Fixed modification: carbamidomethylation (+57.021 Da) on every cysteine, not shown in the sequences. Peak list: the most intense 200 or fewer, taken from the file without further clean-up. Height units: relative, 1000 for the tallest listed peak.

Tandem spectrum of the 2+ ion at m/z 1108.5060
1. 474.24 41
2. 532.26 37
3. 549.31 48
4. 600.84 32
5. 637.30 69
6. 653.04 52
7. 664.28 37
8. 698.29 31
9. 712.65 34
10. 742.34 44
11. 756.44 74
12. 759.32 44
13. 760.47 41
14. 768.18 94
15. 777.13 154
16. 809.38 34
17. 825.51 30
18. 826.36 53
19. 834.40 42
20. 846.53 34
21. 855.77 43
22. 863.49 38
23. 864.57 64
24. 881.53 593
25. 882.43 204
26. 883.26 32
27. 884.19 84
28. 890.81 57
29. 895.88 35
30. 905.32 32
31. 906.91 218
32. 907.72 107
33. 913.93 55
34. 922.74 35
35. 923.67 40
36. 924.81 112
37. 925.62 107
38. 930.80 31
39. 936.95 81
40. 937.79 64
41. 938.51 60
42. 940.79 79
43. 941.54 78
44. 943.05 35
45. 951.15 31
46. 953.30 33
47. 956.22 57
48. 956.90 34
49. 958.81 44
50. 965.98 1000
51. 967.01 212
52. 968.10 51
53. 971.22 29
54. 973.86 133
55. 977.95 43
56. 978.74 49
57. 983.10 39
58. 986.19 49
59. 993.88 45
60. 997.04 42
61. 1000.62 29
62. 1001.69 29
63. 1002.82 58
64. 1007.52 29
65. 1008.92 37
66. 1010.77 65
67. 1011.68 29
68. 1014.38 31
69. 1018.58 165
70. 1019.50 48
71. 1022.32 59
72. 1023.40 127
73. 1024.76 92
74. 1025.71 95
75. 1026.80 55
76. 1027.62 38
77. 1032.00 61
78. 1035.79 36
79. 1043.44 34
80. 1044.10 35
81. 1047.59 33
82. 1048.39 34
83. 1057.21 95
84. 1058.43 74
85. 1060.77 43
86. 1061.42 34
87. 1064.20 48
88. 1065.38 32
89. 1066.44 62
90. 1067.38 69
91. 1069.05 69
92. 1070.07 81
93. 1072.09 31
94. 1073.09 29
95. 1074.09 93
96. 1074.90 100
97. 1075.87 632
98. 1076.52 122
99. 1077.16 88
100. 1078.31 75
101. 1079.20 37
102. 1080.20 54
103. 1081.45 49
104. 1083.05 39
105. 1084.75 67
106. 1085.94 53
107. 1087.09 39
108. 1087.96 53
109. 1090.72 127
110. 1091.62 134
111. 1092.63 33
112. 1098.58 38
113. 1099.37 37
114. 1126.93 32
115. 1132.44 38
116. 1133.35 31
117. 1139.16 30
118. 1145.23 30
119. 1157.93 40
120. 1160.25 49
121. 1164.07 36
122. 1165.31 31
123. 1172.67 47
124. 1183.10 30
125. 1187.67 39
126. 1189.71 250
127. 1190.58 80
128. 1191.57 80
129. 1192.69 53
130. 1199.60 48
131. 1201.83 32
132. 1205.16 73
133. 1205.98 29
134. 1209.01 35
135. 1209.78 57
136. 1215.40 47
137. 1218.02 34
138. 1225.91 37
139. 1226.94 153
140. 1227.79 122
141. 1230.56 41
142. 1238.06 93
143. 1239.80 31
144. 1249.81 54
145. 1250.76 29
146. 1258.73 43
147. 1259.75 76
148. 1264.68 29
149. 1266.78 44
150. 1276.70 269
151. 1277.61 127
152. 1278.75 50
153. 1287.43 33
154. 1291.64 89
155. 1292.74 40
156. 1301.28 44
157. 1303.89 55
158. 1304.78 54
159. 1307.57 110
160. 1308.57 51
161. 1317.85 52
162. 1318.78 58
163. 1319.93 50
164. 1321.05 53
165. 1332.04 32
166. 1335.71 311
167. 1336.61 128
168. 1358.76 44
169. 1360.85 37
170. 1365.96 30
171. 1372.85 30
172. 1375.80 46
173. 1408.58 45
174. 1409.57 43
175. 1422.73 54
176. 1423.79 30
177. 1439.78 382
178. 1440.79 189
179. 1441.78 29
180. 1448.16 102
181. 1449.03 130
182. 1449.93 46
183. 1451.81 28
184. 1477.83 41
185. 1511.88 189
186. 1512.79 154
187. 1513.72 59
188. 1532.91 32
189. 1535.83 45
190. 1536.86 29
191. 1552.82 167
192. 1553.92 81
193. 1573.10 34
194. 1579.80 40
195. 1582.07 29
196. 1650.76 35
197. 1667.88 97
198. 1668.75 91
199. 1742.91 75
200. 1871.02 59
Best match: ATYNVDIYSGNHPFYQGNR (prob. 99%)
Formula: C99H138N28O31
Monoisotopic mass: 2215.0083 Da
Error: -4.9 ppm
Source protein: 50S ribosomal protein L31 (CHLRE_08g365400v5, A8J3Z3)
Location: 64-82
Organism: Chlamydomonas reinhardtii
Precursor neutral mass: 2214.997 Da
Residues the ladder does not order: A1-N4, G10-N11, P13-F14, G17-R19
Ions assigned: 474.24 (y4); 637.30 (y5); 881.53 (y7); 1018.58 (y8); 1189.71 (y10); 1276.70 (y11); 1439.78 (y12); 1552.82 (y13); 777.13 (y13 2+); 1667.88 (y14); 884.19 (y15 2+); 549.31 (b5); 1335.71 (b12); 1579.80 (b14); 1742.91 (b15); 1871.02 (b16); 1000.62 (y8-H2O); 1422.73 (y12-NH3); 1535.83 (y13-NH3); 768.18 (y13-H2O 2+); 532.26 (b5-NH3); 882.43 (y7 isotope); 1019.50 (y8 isotope); 1190.58 (y10 isotope); 1277.61 (y11 isotope); 1336.61 (b12 isotope); 1423.79 (y12-NH3 isotope); 1440.79 (y12 isotope); 1536.86 (y13-NH3 isotope); 1553.92 (y13 isotope); 1668.75 (y14 isotope)

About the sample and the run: The sample material stems from Chlamydomonas reinhardtii. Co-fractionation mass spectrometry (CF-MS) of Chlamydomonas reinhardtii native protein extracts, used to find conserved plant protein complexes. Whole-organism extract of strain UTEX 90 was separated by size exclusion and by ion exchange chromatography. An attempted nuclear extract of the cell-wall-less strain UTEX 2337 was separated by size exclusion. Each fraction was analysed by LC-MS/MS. Sample details: run type: fraction series; strain: UTEX 2337 (cell wall-less); material: whole cells; extract: nuclear extract (CelLytic PN kit); method: size exclusion fractionation (BioSep-SEC-s4000), Orbitrap Fusion; fraction: 34. Protease for the digest: trypsin. Fragment tolerance: 0.5 m/z.